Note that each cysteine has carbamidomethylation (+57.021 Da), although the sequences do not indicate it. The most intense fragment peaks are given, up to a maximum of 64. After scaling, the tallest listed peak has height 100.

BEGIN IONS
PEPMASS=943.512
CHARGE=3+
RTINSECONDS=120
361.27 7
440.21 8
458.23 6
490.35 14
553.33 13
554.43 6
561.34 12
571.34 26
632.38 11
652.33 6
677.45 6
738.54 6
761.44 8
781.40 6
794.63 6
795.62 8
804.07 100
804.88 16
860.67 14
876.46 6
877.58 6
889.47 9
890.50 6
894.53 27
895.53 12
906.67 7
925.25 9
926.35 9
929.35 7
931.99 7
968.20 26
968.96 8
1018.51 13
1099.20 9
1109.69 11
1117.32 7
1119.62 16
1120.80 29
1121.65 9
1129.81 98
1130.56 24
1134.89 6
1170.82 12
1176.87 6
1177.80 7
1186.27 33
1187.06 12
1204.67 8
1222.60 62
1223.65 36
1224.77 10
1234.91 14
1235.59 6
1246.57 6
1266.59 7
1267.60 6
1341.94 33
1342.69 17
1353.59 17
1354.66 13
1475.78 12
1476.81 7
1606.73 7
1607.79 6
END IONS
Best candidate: SGVTILPLLSQIPGVSFTEQEAAELTK, 99%
Backbone bonds with an ion: 17 of 26
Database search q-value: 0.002
Precursor neutral mass: 2827.514 Da
Specificity: one end was not made by the enzyme
Ion assignments: 361.27 y3, 440.21 b5-18, 458.23 b5, 490.35 y4, 553.33 b6-18, 554.43 b6-18 M+1, 561.34 y5, 571.34 b6, 632.38 y6, 677.45 y12^2+, 738.54 b15^2+, 761.44 y7, 781.40 b8, 804.07 y15^2+, 860.67 y16^2+, 876.46 b9-18, 889.47 y8, 890.50 y8 M+1, 894.53 b9, 895.53 b9 M+1, 968.20 y18^2+, 1018.51 y9, 1099.20 b21^2+, 1109.69 b11, 1119.62 y10, 1120.80 y21-18^2+, 1129.81 y21^2+, 1134.89 b22^2+, 1186.27 y22^2+, 1204.67 b12-18, 1222.60 b12, 1223.65 b12 M+1, 1234.91 b24^2+, 1266.59 y11, 1267.60 y11 M+1, 1341.94 b26^2+, 1353.59 y12, 1354.66 y12 M+1, 1475.78 b15, 1476.81 b15 M+1, 1606.73 y15, 1607.79 y15 M+1

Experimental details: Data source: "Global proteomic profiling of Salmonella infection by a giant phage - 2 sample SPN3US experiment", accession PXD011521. Proteins were subjected to digestion with trypsin. MS used: LTQ Orbitrap Velos. Fragment m/z values are accurate only to about 0.5.